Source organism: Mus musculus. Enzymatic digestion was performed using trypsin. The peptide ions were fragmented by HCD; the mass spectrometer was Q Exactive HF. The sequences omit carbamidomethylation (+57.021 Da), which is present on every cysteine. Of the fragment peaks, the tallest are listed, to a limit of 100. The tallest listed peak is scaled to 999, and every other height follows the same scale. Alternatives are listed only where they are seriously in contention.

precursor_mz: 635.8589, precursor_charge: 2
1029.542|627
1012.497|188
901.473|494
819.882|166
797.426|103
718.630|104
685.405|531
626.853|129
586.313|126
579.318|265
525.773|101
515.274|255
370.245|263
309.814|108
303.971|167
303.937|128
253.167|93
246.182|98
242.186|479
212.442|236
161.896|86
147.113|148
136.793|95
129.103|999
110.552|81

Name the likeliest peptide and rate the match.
{"LKQSEPGREVK": "almost certain"}

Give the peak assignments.
y1-H2O+ at 129.10 | y9+ at 1029.54 | y6+ at 685.41 | y8+ at 901.47 | b2+ at 242.19 | y10++ at 579.32 | b3+ at 370.25 | y9++ at 515.27 | y9-NH3+ at 1012.50 | y1+ at 147.11 | parent-H2O++ at 626.85 | b5+ at 586.31 | y7-NH3+ at 797.43 | y2+ at 246.18